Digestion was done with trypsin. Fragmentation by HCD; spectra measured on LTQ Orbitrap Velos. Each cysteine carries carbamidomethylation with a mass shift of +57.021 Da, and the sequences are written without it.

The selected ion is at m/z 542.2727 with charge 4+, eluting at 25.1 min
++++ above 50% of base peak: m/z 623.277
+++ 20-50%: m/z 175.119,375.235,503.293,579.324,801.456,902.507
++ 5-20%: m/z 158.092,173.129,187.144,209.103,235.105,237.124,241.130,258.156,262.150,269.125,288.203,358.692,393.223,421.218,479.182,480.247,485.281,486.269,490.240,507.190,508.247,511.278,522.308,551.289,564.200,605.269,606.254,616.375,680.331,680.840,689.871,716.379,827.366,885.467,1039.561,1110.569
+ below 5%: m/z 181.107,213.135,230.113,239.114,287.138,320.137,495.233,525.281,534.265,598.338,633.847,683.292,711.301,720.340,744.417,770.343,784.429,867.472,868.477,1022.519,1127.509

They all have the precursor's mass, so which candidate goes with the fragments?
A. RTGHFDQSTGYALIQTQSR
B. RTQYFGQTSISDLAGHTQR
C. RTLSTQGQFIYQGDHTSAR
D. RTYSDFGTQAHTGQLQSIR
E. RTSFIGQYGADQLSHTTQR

D. The b and y ion matches total 4 for A, 2 for B, 2 for C, 15 for D and 2 for E.

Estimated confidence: confident
Explained peaks: 158.092 (y1-NH3) | 175.119 (y1) | 181.107 (int AH-CO) | 209.103 (int AH) | 230.113 (int TQ) | 239.114 (int HT) | 241.130 (b2-NH3) | 258.156 (b2) | 288.203 (y2) | 375.235 (y3) | 393.223 (a3) | 421.218 (b3) | 485.281 (y4-H2O) | 486.269 (y4-NH3) | 490.240 (b4-H2O) | 503.293 (y4) | 508.247 (b4) | 511.278 (y9-H2O 2+) | 605.269 (b5-H2O) | 606.254 (b5-NH3) | 616.375 (y5) | 623.277 (b5) | 770.343 (b6) | 784.429 (y7-NH3) | 801.456 (y7) | 827.366 (b7) | 902.507 (y8) | 1039.561 (y9) | 1127.509 (b10)